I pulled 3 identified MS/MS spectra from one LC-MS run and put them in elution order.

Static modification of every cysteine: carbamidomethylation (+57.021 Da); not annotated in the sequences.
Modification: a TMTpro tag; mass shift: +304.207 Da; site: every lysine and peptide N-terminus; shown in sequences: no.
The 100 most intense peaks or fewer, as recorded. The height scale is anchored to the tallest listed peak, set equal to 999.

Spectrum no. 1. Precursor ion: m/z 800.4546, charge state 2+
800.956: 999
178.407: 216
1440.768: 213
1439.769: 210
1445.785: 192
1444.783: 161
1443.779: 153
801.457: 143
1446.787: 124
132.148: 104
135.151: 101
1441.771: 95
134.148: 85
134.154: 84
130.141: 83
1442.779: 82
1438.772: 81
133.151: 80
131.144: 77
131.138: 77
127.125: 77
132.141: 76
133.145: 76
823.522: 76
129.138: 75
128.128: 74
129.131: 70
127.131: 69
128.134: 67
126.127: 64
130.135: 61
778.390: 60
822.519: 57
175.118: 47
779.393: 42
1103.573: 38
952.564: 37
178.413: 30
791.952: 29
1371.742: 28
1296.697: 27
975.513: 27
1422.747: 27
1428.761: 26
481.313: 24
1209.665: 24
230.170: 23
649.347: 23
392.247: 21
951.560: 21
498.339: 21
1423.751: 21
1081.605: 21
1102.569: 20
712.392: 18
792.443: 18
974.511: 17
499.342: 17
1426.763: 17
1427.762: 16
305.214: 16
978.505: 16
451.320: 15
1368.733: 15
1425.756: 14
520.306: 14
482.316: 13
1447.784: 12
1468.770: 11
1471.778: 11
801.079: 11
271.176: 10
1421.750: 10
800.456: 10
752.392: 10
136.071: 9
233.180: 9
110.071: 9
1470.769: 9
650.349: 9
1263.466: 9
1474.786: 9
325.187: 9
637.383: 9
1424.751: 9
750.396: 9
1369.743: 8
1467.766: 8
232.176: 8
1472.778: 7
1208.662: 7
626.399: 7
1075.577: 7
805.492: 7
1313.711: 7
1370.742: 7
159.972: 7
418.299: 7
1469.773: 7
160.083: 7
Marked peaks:
* 175.12 = y1 +R
* 498.34 = y4 +PLL
* 626.40 = y5 +Q
* 822.52 = y7 +PV
* 951.56 = y8 +E
* 1208.66 = y10 +QE
* 392.25 = b1 +S
* 520.31 = b2 +Q
* 649.35 = b3 +E
* 778.39 = b4 +E
* 974.51 = b6 +PV
* 1102.57 = b7 +Q
* 271.18 = y2-NH3
* 481.31 = y4-NH3
* 805.49 = y7-NH3
* 750.40 = a4
* 800.46 = precursor++
* 305.21 = tag ion
* 126.13 = tag reporter
* 127.13 = tag reporter
* 127.13 = tag reporter
* 128.13 = tag reporter
* 128.13 = tag reporter
* 129.13 = tag reporter
* 129.14 = tag reporter
* 130.14 = tag reporter
* 130.14 = tag reporter
* 131.14 = tag reporter
* 131.14 = tag reporter
* 132.14 = tag reporter
* 132.15 = tag reporter
* 133.15 = tag reporter
* 133.15 = tag reporter
* 134.15 = tag reporter
* 134.15 = tag reporter
* 135.15 = tag reporter
* 482.32 = y4-NH3 isotope
* 650.35 = b3 isotope
* 779.39 = b4 isotope
Peptide candidates: {"SQEEPVQPLLR": 0.99}
Chemical formula: C64[13C]7H119N17[15N]2O22; Backbone bonds with an ion: 7 of 10; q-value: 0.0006; Protein's organism: Homo sapiens; Order not fixed by the main ion series: P5-V6, P8-L10

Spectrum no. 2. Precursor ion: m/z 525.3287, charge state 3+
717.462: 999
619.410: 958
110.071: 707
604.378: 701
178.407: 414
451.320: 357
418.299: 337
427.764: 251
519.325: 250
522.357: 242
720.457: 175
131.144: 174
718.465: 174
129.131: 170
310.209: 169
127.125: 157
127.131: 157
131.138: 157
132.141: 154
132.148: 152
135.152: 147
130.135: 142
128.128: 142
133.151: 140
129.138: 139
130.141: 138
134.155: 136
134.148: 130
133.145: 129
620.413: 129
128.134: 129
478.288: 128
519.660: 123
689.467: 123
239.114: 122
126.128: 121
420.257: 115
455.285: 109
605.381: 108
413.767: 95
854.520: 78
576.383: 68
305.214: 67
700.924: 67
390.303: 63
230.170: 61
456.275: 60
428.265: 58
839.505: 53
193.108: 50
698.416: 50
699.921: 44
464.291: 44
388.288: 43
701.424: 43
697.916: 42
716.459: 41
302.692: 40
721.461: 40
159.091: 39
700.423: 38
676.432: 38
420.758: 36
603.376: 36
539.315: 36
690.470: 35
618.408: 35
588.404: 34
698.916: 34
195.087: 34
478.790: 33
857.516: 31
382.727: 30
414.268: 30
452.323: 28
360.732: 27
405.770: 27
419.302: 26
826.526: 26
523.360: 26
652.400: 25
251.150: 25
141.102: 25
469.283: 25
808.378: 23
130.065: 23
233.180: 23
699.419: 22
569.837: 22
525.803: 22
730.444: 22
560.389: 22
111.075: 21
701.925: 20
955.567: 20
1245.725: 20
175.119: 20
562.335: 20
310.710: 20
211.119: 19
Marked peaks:
* 451.32 = y1 +K
* 522.36 = y2 +A
* 619.41 = y3 +P
* 310.21 = y3++
* 720.46 = y4 +T
* 360.73 = y4++
* 857.52 = y5 +H
* 418.30 = b1 +I
* 604.38 = b2 +W
* 717.46 = b3 +I
* 854.52 = b4 +H
* 427.76 = b4++
* 955.57 = b5 +T
* 478.29 = b5++
* 562.34 = b7++ +PA
* 839.51 = y5-H2O
* 420.26 = y5-H2O++
* 569.84 = y7-H2O++
* 469.28 = b5-H2O++
* 390.30 = a1
* 576.38 = a2
* 689.47 = a3
* 826.53 = a4
* 519.33 = precursor-H2O+++
* 211.12 = internal HT-CO
* 239.11 = internal HT
* 251.15 = internal IH
* 110.07 = Imm-H
* 159.09 = Imm-W
* 305.21 = tag ion
* 126.13 = tag reporter
* 127.13 = tag reporter
* 127.13 = tag reporter
* 128.13 = tag reporter
* 128.13 = tag reporter
* 129.13 = tag reporter
* 129.14 = tag reporter
* 130.14 = tag reporter
* 130.14 = tag reporter
* 131.14 = tag reporter
* 131.14 = tag reporter
* 132.14 = tag reporter
* 132.15 = tag reporter
* 133.15 = tag reporter
* 133.15 = tag reporter
* 134.15 = tag reporter
* 134.16 = tag reporter
* 135.15 = tag reporter
* 111.08 = Imm-H isotope
* 310.71 = y3++ isotope
* 419.30 = b1 isotope
* 420.76 = y5-H2O++ isotope
* 428.27 = b4++ isotope
* 452.32 = y1 isotope
* 478.79 = b5++ isotope
* 519.66 = precursor-H2O+++ isotope
* 523.36 = y2 isotope
* 605.38 = b2 isotope
* 620.41 = y3 isotope
* 690.47 = a3 isotope
* 718.47 = b3 isotope
* 721.46 = y4 isotope
Peptide candidates: {"IWIHTPAK": 0.99}
Chemical formula: C63[13C]14H122N14[15N]4O16; Backbone bonds with an ion: 7 of 7; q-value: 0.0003; Order not fixed by the main ion series: none

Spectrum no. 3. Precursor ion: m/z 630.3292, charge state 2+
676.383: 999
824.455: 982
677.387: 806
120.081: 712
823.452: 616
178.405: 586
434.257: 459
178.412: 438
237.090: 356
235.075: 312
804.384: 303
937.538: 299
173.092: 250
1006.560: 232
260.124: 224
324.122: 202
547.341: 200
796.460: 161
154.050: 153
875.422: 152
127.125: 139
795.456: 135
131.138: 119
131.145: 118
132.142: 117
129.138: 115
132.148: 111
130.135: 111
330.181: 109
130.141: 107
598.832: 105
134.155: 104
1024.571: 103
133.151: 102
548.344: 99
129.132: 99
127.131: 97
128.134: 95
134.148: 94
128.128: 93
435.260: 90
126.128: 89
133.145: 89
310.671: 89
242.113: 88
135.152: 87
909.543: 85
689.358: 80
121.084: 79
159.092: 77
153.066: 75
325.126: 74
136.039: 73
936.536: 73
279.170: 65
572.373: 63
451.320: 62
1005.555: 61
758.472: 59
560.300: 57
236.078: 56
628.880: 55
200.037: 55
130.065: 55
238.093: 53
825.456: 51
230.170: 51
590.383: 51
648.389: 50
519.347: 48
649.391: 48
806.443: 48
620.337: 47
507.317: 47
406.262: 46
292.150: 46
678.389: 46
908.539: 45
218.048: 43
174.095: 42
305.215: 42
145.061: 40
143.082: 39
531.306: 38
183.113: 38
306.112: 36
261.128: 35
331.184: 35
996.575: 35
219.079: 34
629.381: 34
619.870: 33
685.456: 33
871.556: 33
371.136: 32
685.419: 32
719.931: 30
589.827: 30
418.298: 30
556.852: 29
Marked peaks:
* 237.09 = y2 +M[+15.9949]A
* 324.12 = y3 +S
* 434.26 = b1 +E
* 547.34 = b2 +L
* 676.38 = b3 +E
* 823.45 = b4 +F
* 936.54 = b5 +L
* 173.09 = y2-CH4SO
* 219.08 = y2-H2O
* 260.12 = y3-CH4SO
* 306.11 = y3-H2O
* 1005.56 = b6-H2O
* 406.26 = a1
* 519.35 = a2
* 648.39 = a3
* 795.46 = a4
* 908.54 = a5
* 120.08 = Imm-F
* 305.22 = tag ion
* 126.13 = tag reporter
* 127.13 = tag reporter
* 127.13 = tag reporter
* 128.13 = tag reporter
* 128.13 = tag reporter
* 129.13 = tag reporter
* 129.14 = tag reporter
* 130.14 = tag reporter
* 130.14 = tag reporter
* 131.14 = tag reporter
* 131.15 = tag reporter
* 132.14 = tag reporter
* 132.15 = tag reporter
* 133.15 = tag reporter
* 133.15 = tag reporter
* 134.15 = tag reporter
* 134.16 = tag reporter
* 135.15 = tag reporter
* 121.08 = Imm-F isotope
* 174.10 = y2-CH4SO isotope
* 238.09 = y2 isotope
* 261.13 = y3-CH4SO isotope
* 325.13 = y3 isotope
* 435.26 = b1 isotope
* 548.34 = b2 isotope
* 677.39 = b3 isotope
* 678.39 = b3 2nd isotope
Peptide candidates: {"ELEFLSM[+15.9949]A": 0.99}
Chemical formula: C50[13C]7H91N9[15N]2O18S; Backbone bonds with an ion: 6 of 7; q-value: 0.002; Protein's organism: Homo sapiens; Order not fixed by the main ion series: M7-A8

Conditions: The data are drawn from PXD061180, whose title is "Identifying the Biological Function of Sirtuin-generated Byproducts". Sample species: Homo sapiens. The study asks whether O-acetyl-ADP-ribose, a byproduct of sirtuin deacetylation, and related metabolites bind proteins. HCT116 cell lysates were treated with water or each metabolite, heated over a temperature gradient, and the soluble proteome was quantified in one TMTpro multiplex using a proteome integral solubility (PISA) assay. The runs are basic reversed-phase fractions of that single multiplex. Sample conditions: strain: HCT116; material: cell lysate; extract: soluble fraction after 48-58 °C heat gradient; multiplexed treatments: water control, O-acetyl-ADP-ribose, ADP-ribose, nicotinamide, NAD, AMP (1 mM each). The protein sample was treated with trypsin for digestion. Peptides were fragmented with HCD and the spectra were recorded on Orbitrap Fusion Lumos.